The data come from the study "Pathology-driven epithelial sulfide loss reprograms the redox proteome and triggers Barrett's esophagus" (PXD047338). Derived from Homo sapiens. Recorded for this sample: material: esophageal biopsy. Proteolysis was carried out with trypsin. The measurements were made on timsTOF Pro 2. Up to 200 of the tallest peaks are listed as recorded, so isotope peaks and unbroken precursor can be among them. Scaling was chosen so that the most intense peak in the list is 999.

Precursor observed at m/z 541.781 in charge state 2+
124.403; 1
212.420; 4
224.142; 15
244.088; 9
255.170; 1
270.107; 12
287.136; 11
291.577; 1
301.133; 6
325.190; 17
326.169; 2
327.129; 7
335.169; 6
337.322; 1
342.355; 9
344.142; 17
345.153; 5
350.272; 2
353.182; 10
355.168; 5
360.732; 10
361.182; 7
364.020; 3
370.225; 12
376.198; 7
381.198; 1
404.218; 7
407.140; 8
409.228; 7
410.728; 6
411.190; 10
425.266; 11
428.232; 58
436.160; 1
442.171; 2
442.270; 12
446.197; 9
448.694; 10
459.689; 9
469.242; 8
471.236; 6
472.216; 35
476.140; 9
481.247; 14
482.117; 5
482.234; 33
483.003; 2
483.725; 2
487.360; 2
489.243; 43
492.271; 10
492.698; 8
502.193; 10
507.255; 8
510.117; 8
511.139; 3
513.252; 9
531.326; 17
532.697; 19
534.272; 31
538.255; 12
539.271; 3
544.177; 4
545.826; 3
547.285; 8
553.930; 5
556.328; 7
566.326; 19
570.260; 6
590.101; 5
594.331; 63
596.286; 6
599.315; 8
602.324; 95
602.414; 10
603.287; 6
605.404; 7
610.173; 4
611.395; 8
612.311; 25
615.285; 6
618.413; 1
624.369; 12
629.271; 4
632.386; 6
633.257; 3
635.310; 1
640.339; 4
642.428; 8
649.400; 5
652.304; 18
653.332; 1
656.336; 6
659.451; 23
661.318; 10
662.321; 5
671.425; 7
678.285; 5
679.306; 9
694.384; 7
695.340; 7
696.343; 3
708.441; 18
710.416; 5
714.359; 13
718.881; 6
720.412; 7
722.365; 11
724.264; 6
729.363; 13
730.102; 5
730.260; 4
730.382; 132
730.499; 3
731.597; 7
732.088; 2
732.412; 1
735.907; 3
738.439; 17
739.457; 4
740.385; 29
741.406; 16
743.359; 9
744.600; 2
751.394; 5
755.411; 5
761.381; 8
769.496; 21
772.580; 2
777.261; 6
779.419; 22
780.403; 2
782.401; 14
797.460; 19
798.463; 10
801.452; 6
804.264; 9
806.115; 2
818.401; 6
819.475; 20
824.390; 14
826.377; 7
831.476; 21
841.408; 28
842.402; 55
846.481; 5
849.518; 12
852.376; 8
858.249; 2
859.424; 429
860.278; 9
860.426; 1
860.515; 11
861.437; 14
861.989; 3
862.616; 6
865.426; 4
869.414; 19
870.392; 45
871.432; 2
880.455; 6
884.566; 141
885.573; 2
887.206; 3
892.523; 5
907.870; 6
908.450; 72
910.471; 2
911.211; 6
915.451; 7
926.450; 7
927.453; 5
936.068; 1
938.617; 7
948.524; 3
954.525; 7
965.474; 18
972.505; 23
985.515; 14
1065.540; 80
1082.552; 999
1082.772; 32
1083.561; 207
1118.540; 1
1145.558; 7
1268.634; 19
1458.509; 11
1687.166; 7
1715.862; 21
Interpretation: no reliable match
Neutral mass: 1081.547 Da